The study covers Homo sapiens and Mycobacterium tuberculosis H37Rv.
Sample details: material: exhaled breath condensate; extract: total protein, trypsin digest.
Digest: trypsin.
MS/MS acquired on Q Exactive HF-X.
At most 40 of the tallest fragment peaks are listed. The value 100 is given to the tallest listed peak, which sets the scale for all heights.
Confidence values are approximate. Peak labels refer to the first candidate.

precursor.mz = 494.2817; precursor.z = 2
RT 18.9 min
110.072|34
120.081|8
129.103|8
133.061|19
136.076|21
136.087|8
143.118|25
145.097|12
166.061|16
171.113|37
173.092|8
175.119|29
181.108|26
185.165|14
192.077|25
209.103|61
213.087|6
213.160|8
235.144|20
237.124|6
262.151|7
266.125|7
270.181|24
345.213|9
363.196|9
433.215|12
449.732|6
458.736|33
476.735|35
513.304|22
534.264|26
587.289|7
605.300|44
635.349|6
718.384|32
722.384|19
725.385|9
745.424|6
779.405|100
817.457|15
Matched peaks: y7+ 605.300, b2+ 171.113, y8+ 718.384, y1+ 175.119, y6+ 534.264, a2+ 143.118, b3+ 270.181, y9+ 817.457, y5+ 433.215, y7-H2O+ 587.289
Interpretation: AVVIATGGSGR
How sure: 0.99
Error: -2.1 ppm
Bond coverage: 6 of 10
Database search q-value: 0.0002
Protein match: Succinate dehydrogenase flavoprotein subunit (sdhA, O53370)
Residues whose order the peaks leave open: A1-V2, G7-G10
Probably mixed in: AHGSALFER/2 at m/z 494.25, with b2+ 209.103, b3+ 266.125, y5+ 635.349, y6+ 722.384, y7+ 779.405